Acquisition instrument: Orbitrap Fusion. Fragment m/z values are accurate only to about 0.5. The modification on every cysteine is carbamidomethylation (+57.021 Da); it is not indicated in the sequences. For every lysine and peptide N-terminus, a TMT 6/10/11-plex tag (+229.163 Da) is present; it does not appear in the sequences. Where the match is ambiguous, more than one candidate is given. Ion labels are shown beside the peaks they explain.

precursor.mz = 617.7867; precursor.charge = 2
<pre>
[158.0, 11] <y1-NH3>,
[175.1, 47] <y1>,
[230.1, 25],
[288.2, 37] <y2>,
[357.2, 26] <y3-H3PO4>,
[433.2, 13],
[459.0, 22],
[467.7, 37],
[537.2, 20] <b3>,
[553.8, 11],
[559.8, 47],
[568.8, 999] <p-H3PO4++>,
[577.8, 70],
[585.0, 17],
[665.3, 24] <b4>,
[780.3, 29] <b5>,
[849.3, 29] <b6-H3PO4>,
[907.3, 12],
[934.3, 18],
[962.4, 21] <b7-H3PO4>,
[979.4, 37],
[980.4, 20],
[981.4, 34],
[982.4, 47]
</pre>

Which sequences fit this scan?
GSYQDS[Phospho]LR 0.99

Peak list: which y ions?
y1 and y2.

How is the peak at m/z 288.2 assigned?
Peak m/z 288.2 -> y2: the last 2 residues (LR), charge 1+.